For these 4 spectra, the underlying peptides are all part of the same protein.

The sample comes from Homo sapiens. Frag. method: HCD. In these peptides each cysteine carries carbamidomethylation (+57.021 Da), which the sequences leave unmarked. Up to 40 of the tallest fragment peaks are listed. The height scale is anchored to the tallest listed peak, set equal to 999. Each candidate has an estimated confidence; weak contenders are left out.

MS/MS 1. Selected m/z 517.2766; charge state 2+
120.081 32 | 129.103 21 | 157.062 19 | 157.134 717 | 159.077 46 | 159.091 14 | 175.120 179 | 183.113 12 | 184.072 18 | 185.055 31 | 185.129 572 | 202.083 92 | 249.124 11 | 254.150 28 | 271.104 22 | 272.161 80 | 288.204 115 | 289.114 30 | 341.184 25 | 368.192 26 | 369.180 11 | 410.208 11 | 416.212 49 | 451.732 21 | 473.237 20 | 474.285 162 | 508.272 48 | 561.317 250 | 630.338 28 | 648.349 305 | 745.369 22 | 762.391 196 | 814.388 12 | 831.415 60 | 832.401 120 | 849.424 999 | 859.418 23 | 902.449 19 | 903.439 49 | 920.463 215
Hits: {"LASNSSWLR": "firm, 99%"}
Peak assignments: 175.120 -> y1 | 288.204 -> y2 | 474.285 -> y3 | 561.317 -> y4 | 648.349 -> y5 | 762.391 -> y6 | 849.424 -> y7 | 920.463 -> y8 | 185.129 -> b2 | 272.161 -> b3 | 473.237 -> b5 | 630.338 -> y5-H2O | 745.369 -> y6-NH3 | 831.415 -> y7-H2O | 832.401 -> y7-NH3 | 416.212 -> y7-H2O 2+ | 902.449 -> y8-H2O | 903.439 -> y8-NH3 | 451.732 -> y8-H2O 2+ | 254.150 -> b3-H2O | 368.192 -> b4-H2O | 369.180 -> b4-NH3 | 157.134 -> a2 | 508.272 -> precursor-H2O 2+ | 159.077 -> internal-AS | 184.072 -> internal-SN-H2O | 202.083 -> internal-SN | 271.104 -> internal-SNS-H2O | 289.114 -> internal-SNS | 159.091 -> imm W

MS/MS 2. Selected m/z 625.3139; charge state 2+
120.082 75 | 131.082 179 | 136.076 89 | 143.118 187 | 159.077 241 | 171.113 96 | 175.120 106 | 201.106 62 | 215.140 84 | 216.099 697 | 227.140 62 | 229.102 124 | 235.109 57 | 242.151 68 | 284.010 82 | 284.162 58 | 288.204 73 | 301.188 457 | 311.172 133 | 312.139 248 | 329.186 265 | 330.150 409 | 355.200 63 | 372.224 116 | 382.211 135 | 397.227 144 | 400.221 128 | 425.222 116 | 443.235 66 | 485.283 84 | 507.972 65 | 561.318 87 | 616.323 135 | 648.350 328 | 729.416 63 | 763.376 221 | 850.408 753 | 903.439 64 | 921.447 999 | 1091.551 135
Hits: {"SAGLASN(deam)SSWLR": "firm, 99%"}
Peak assignments: 175.120 -> y1 | 288.204 -> y2 | 561.318 -> y4 | 648.350 -> y5 | 763.376 -> y6 | 850.408 -> y7 | 921.447 -> y8 | 1091.551 -> y10 | 159.077 -> b2 | 216.099 -> b3 | 329.186 -> b4 | 400.221 -> b5 | 903.439 -> y8-H2O | 311.172 -> b4-H2O | 382.211 -> b5-H2O | 131.082 -> a2 | 301.188 -> a4 | 372.224 -> a5 | 143.118 -> internal-GL-CO | 171.113 -> internal-GL | 242.151 -> internal-AGL

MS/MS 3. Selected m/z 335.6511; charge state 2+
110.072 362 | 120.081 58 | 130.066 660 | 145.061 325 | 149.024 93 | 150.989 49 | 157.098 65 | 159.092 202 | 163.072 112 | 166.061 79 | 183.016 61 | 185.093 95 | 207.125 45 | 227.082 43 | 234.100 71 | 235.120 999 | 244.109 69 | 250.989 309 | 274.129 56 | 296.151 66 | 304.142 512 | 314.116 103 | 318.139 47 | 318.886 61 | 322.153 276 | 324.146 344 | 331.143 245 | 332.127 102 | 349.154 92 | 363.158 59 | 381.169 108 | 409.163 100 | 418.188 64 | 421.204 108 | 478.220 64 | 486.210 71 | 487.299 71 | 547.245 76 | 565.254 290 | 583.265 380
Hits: {"SPHWGS": "firm, 99%"}
Peak assignments: 163.072 -> y2 | 349.154 -> y3 | 486.210 -> y4 | 583.265 -> y5 | 185.093 -> b2 | 322.153 -> b3 | 565.254 -> b5 | 145.061 -> y2-H2O | 331.143 -> y3-H2O | 304.142 -> b3-H2O | 547.245 -> b5-H2O | 274.129 -> b5-H2O 2+ | 157.098 -> a2 | 207.125 -> internal-PH-CO | 235.120 -> internal-PH | 244.109 -> internal-WG | 296.151 -> internal-HW-CO | 324.146 -> internal-HW | 381.169 -> internal-HWG | 478.220 -> internal-PHWG | 110.072 -> imm H | 159.092 -> imm W

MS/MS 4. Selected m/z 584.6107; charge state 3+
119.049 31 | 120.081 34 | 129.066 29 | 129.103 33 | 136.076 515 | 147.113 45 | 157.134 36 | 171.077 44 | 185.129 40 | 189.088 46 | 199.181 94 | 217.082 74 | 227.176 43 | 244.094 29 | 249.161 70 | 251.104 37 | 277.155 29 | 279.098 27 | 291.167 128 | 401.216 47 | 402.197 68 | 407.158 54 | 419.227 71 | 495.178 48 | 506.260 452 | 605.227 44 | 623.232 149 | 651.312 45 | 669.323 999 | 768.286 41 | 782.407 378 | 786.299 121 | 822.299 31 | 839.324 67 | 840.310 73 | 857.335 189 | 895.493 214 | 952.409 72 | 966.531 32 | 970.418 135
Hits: {"TDYDQYALLYSQGSK": "firm, 99%"}
Peak assignments: 147.113 -> y1 | 291.167 -> y3 | 419.227 -> y4 | 506.260 -> y5 | 669.323 -> y6 | 782.407 -> y7 | 895.493 -> y8 | 966.531 -> y9 | 217.082 -> b2 | 495.178 -> b4 | 623.232 -> b5 | 786.299 -> b6 | 857.335 -> b7 | 970.418 -> b8 | 129.103 -> y1-H2O | 401.216 -> y4-H2O | 402.197 -> y4-NH3 | 651.312 -> y6-H2O | 605.227 -> b5-H2O | 768.286 -> b6-H2O | 839.324 -> b7-H2O | 840.310 -> b7-NH3 | 952.409 -> b8-H2O | 189.088 -> a2 | 157.134 -> internal-AL-CO | 185.129 -> internal-AL | 199.181 -> internal-LL-CO | 227.176 -> internal-LL | 244.094 -> internal-DQ | 249.161 -> internal-LY-CO | 251.104 -> internal-YS | 277.155 -> internal-LY | 279.098 -> internal-DY | 407.158 -> internal-YDQ | 136.076 -> imm Y

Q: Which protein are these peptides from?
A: Prostaglandin-H2 D-isomerase (PTGDS, P41222).

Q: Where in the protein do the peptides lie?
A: SAGLASNSSWLR (45-56), LASNSSWLR (48-56), SPHWGS (109-114), TDYDQYALLYSQGSK (123-137).

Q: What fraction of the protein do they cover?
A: The peptides cover 33 of the 190 residues, i.e. 17%.